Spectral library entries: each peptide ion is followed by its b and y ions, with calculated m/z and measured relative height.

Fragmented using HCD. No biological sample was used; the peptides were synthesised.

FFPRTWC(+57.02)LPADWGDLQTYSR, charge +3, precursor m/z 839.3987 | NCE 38
• 175.119	36 (y1)
• 262.151	20 (y2)
• 295.144	16 (b2)
• 425.214	18 (y3)
• 526.262	35 (y4)
• 548.298	4 (b4)
• 649.346	3 (b5)
• 654.321	34 (y5)
• 656.302	3 (y11 2+)
• 704.828	7 (y12 2+)
• 767.405	97 (y6)
• 835.425	11 (b6)
• 882.432	31 (y7)
• 939.453	100 (y8)
• 995.456	39 (b7)
• 1108.540	37 (b8)
• 1111.526	14 (y18 2+)
• 1125.532	65 (y9)
• 1240.559	29 (y10)
• 1276.630	3 (b10)
• 1311.596	20 (y11)
• 1391.656	31 (b11)
• 1408.649	24 (y12)

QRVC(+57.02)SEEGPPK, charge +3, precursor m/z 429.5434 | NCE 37
• 147.113	45 (y1)
• 244.166	98 (y2)
• 285.167	34 (b2)
• 341.218	100 (y3)
• 384.235	38 (b3)
• 398.240	78 (y4)
• 527.282	45 (y5)
• 631.298	18 (b5)
• 760.341	14 (b6)

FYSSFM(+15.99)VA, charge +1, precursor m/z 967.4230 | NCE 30
• 311.139	80 (b2)
• 336.159	100 (y3)
• 398.171	36 (b3)
• 483.227	22 (y4)
• 485.203	24 (b4)
• 632.271	27 (b5)
• 779.307	21 (b6)

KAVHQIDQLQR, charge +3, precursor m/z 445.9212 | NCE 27
• 175.119	14 (y1)
• 200.139	1 (b2)
• 218.637	11 (b4 2+)
• 282.666	33 (b5 2+)
• 299.208	2 (b3)
• 303.178	19 (y2)
• 330.177	2 (y5 2+)
• 339.208	9 (b6 2+)
• 386.719	2 (y6 2+)
• 396.722	18 (b7 2+)
• 416.262	26 (y3)
• 436.267	31 (b4)
• 450.749	5 (y7 2+)
• 460.751	5 (b8 2+)
• 517.293	2 (b9 2+)
• 519.278	32 (y8 2+)
• 544.320	47 (y4)
• 564.325	19 (b5)
• 568.812	11 (y9 2+)
• 604.331	48 (y10 2+)
• 659.347	100 (y5)
• 677.409	3 (b6)
• 772.431	41 (y6)
• 792.436	4 (b7)
• 900.490	16 (y7)
• 920.495	2 (b8)

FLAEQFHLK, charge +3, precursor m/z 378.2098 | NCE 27
• 147.113	36 (y1)
• 199.132	2 (y3 2+)
• 260.197	40 (y2)
• 261.160	34 (b2)
• 272.666	1 (y4 2+)
• 332.197	4 (b3)
• 336.695	13 (y5 2+)
• 397.256	56 (y3)
• 401.216	25 (y6 2+)
• 436.735	100 (y7 2+)
• 461.239	2 (b4)
• 493.277	22 (y8 2+)
• 544.324	70 (y4)
• 589.298	1 (b5)
• 672.383	92 (y5)
• 801.425	64 (y6)
• 872.462	43 (y7)